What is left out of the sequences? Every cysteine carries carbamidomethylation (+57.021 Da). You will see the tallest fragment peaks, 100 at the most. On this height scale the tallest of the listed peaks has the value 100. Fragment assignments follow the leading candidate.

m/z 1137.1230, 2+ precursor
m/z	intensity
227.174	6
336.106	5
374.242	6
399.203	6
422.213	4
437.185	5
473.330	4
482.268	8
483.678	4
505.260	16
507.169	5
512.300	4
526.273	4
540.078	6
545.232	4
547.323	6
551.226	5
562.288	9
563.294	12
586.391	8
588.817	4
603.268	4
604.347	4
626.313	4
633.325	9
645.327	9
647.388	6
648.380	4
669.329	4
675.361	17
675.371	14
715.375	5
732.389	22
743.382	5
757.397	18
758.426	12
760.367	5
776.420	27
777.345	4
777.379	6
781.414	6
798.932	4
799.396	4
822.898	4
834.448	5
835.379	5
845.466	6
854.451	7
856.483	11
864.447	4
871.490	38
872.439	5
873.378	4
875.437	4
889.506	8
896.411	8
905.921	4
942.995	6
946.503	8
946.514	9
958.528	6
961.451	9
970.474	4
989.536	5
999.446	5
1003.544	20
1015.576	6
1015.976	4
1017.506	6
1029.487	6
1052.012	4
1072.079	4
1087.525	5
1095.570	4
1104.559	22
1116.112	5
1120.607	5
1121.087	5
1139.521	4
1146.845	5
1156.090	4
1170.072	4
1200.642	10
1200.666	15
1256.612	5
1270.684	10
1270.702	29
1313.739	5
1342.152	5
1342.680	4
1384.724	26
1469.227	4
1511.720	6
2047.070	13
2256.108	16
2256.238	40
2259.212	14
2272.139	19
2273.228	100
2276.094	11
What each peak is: y5 = 505.26, y7 +NI = 732.39, y8 +L = 845.47, y9 +T = 946.51, y12 +PNI = 1270.70, y16++ = 856.48, y19 +YGD = 2047.07, b2 +II = 227.17, b5 +YGD = 562.29, b6 +L = 675.37, b7 +T = 776.42, b8 +I = 889.51, b9 +N = 1003.54, y20-NH3++ = 1072.08, b8-H2O = 871.49, prec = 2273.23
Putative peptide: IIYGDLTINPNITLNIEAGTK (99%)
Mods: none | Chemical formula: C102H169N25O33 | Calculated monoisotopic mass: 2272.2315 Da | Mass error: -0.0 ppm | Explained intensity: 36% | Backbone bonds with an ion: 10 of 20 | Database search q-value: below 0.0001 | Observed mass: 2272.231 Da

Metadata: The sample comes from Chryseobacterium nematophagum. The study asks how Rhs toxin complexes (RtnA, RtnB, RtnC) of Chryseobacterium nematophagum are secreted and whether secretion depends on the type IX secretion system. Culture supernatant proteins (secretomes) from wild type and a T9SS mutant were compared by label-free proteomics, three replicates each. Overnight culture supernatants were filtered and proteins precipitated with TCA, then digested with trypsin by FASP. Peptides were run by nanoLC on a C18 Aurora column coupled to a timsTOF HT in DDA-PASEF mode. Conditions of this sample: material: culture supernatant (secreted proteins); genotype: wild type; time: overnight culture; extract: TCA precipitation. Peptides were produced with trypsin as the protease. Analysis was carried out on timsTOF HT.